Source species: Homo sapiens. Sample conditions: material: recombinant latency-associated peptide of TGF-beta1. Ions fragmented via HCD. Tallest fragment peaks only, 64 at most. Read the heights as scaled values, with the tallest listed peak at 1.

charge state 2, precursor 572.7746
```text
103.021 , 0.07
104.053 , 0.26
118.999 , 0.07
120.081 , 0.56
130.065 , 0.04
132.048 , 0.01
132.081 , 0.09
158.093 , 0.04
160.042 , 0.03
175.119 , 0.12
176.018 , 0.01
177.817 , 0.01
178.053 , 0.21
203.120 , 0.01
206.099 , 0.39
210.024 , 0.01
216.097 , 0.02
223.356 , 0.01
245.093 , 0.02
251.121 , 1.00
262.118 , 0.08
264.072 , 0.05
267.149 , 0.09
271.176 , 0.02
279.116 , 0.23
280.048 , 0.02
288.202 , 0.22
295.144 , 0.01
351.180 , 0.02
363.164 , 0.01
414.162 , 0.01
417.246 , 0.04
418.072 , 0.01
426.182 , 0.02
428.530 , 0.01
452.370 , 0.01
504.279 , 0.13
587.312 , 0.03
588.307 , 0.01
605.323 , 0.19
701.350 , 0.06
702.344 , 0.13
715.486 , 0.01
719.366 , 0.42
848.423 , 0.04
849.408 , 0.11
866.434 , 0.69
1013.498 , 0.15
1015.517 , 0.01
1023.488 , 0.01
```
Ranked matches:
* MFFNTSELR - near certain, 99%
Elemental formula: C51H77N13O15S; Calculated mass: 1143.5383 Da; Precursor mass error: -3.2 ppm; Intensity explained: 80%; Backbone bonds with an ion: 8 of 8; Taxon: Homo sapiens; Measured neutral mass: 1143.535 Da; Order not fixed by the main ion series: none
Marked peaks: 175.119 -> y1 +R, 288.202 -> y2 +L, 417.246 -> y3 +E, 504.279 -> y4 +S, 605.323 -> y5 +T, 719.366 -> y6 +N, 866.434 -> y7 +F, 1013.498 -> y8 +F, 279.116 -> b2 +MF, 426.182 -> b3 +F, 158.093 -> y1-NH3, 271.176 -> y2-NH3, 587.312 -> y5-H2O, 701.350 -> y6-H2O, 702.344 -> y6-NH3, 351.180 -> y6-H2O²⁺, 848.423 -> y7-H2O, 849.408 -> y7-NH3, 251.121 -> a2, 216.097 -> internal NT, 262.118 -> internal FN, 267.149 -> internal FF-CO, 295.144 -> internal FF, 363.164 -> internal FNT, 104.053 -> imm(M), 120.081 -> imm(F)